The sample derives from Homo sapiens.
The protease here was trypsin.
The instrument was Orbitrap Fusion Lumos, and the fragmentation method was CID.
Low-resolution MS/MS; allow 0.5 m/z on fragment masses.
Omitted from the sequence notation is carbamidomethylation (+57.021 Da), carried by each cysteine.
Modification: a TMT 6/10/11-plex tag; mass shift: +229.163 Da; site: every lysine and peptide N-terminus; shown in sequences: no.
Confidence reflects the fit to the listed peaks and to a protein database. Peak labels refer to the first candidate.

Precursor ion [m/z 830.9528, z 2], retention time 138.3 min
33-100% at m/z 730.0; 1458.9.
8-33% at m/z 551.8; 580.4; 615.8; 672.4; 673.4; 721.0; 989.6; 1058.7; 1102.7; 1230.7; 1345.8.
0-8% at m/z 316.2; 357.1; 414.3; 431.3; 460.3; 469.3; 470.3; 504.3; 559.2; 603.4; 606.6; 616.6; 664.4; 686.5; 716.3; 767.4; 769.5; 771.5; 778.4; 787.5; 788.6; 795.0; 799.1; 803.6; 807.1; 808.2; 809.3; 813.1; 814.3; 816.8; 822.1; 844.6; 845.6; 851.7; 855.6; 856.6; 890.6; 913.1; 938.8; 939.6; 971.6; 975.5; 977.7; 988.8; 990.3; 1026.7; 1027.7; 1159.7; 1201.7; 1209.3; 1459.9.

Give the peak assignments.
y3+ (316.2), y4+ (431.3), y6+ (559.2), y7+ (672.4), y8+ (771.5), b6+ (803.6), b7+ (890.6), b8+ (989.6), b9+ (1102.7), b10+ (1159.7), b11+ (1230.7), b12+ (1345.8), b13+ (1458.9), b8-H2O+ (971.6), parent-H2O++ (822.1), b13+ iso1 (1459.9)

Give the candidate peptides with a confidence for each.
LASTNSSVLGADLPS, confident, 99%